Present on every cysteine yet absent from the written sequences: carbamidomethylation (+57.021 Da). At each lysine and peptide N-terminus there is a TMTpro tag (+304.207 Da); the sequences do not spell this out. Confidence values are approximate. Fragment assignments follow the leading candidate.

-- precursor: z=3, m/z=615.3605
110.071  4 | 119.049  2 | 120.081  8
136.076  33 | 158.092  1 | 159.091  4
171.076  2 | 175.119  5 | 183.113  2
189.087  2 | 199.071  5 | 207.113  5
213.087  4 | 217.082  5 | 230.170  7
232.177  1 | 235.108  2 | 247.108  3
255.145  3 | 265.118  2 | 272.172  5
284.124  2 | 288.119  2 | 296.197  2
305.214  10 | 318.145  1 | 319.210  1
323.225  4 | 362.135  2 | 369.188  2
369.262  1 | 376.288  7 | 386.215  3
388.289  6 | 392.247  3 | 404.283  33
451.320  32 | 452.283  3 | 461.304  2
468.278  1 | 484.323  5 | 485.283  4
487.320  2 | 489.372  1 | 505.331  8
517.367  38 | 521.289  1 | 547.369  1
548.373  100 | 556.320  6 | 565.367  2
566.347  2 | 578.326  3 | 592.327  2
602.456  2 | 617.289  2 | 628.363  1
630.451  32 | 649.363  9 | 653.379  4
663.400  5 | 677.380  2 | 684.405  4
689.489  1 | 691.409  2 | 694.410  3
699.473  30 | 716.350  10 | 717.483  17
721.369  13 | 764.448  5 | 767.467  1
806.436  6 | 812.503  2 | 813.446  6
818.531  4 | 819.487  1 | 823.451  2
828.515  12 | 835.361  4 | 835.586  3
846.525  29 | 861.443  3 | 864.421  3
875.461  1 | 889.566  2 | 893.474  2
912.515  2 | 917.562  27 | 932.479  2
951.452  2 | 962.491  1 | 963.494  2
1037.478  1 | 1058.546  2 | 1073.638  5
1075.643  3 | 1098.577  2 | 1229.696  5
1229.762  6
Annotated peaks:
  451.320 y1
  548.373 y2
  663.400 y3
  764.448 y4
  404.283 b1
  517.367 b2
  630.451 b3
  717.483 b4
  846.525 b5
  917.562 b6
  699.473 b4-H2O
  828.515 b5-H2O
  376.288 a1
  489.372 a2
  602.456 a3
  689.489 a4
  818.531 a5
  889.566 a6
  189.087 int. SE-CO
  199.071 int. SE-H2O
  207.113 int. AY-CO
  213.087 int. DP
  217.082 int. SE
  235.108 int. AY
  247.108 int. YT-H2O
  265.118 int. YT
  288.119 int. SEA
  136.076 immonium Y
  305.214 tag ion
Best match: VILSEAYTDPK
Match probability: 0.99
Mods: only the fixed ones | Theoretical neutral mass: 1843.0588 Da | Bonds covered: 10 of 10 | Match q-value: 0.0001 | Protein match: Tumor necrosis factor receptor type 1-associated DEATH domain protein (Tradd, Q3U0V2) | Taxon: Mus musculus | Order taken from the database: none

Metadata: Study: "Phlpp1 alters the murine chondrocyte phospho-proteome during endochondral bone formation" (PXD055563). Organism of origin: Mus musculus. Recorded for this sample: material: chondrocytes; extract: total protein (unenriched); fraction: 08. Enzyme: trypsin. Instrument | Orbitrap Fusion Lumos.